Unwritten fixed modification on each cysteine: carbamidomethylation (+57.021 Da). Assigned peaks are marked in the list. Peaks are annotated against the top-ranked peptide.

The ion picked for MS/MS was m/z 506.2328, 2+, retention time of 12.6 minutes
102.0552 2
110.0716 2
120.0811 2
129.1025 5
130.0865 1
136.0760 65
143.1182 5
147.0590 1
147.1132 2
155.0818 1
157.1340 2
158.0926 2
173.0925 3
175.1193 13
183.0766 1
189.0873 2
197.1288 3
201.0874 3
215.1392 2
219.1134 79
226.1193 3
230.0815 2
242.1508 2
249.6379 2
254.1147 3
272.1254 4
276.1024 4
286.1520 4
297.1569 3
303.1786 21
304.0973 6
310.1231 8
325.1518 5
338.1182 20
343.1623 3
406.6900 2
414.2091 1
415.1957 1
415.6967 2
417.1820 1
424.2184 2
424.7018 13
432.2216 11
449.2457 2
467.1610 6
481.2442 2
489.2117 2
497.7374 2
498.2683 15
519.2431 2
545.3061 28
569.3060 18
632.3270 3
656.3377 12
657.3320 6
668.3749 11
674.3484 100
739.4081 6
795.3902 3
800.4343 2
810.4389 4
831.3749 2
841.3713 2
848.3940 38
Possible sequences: unassigned

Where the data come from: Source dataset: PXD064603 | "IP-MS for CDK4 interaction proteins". Sample species: Homo sapiens. Cleaved with trypsin. Acquisition details: instrument Orbitrap Fusion Lumos, fragmentation HCD.